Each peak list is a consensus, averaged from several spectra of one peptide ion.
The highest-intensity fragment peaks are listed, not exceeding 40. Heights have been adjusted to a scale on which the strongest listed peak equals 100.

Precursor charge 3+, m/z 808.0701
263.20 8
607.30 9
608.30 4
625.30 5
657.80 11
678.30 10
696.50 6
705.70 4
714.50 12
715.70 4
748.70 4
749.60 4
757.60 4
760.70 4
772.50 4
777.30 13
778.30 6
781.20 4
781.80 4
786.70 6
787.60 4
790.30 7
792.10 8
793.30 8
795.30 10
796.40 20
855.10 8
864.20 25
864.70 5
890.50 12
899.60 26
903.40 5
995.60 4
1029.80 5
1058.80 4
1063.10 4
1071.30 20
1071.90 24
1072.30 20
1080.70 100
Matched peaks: y2 at 263.20, y5 at 625.30, y6 at 696.50, y7 at 795.30, y9 at 995.60, b8 at 903.40, b12++ at 657.80, b13++ at 714.50, b16++ at 864.20, b17++ at 899.60, b20++ at 1080.70, y5-H2O at 607.30, y6-H2O at 678.30, y7-H2O at 777.30, b16-H2O++ at 855.10, y8-H2O or b17-H2O++ at 890.50
Proposed sequence: VSTHVEYSPTNVLSIVANM[Oxidation]TPF
Assignment confidence: 0.90
Mods: oxidation on M19 | Backbone bonds with an ion: 7 of 21 | Protein match: Probable DNA-directed RNA polymerase I subunit RPA2 (rpa2, Q9P7X8) | Position in protein: 670-691

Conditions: Sample origin: Schizosaccharomyces pombe. The spectra were recorded with CID fragmentation. Expect fragment mass errors of up to 0.5 m/z.